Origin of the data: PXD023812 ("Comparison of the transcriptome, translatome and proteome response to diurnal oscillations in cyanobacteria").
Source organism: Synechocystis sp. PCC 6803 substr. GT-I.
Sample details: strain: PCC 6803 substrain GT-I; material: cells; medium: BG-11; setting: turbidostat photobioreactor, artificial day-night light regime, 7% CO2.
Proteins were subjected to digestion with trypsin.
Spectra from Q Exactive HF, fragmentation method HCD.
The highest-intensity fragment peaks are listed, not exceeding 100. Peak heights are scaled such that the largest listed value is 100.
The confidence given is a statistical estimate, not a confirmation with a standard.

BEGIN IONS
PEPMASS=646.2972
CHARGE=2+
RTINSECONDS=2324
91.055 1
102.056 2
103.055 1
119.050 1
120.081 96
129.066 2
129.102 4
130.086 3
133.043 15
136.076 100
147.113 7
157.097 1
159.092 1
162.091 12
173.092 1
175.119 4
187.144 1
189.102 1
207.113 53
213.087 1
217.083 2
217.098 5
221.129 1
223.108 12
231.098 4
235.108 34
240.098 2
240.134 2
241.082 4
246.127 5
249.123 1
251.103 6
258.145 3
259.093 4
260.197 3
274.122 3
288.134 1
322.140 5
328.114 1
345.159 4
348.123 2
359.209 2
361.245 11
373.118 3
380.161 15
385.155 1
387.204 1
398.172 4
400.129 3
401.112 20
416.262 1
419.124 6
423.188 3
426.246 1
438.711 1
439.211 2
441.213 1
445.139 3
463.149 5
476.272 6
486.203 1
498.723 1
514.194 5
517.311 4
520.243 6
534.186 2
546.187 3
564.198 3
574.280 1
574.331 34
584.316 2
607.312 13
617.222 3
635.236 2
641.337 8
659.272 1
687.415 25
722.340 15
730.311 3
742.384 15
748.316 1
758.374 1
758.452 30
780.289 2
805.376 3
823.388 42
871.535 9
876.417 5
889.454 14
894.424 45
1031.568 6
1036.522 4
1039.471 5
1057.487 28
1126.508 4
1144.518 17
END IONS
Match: FSYATDMDTIK
Confidence: 99%
Modifications: none | Formula: C57H86N12O20S | Bond coverage: 10 of 10 | Protein's organism: Synechocystis sp. | Measured neutral mass: 1290.580 Da | Order taken from the database: none
Annotated peaks:
120.081: Imm-F
129.102: y1-H2O+
130.086: y1-NH3+
136.076: Imm-Y
147.113: y1+
173.092: int. AT
207.113: a2+
217.083: int. TD
217.098: b2-H2O+
223.108: int. SY-CO
235.108: b2+
251.103: int. SY
260.197: y2+
322.140: int. SYA
348.123: int. TDM
361.245: y3+
380.161: b3-H2O+
398.172: b3+
423.188: int. SYAT
438.711: y8-H2O++
463.149: int. TDMD
476.272: y4+
520.243: y9-H2O++
607.312: y5+
722.340: y6+
805.376: y7-H2O+
823.388: y7+
876.417: y8-H2O+
894.424: y8+
1039.471: y9-H2O+
1057.487: y9+
1126.508: y10-H2O+
1144.518: y10+
Looks chimeric with: EQC[Carbamidomethyl]LALGTQLR, 2+, precursor 644.84. Ions: y1+ 175.119, y3+ 416.262, y4+ 517.311, y5+ 574.331, y6+ 687.415, y7+ 758.452, y8+ 871.535, y9+ 1031.568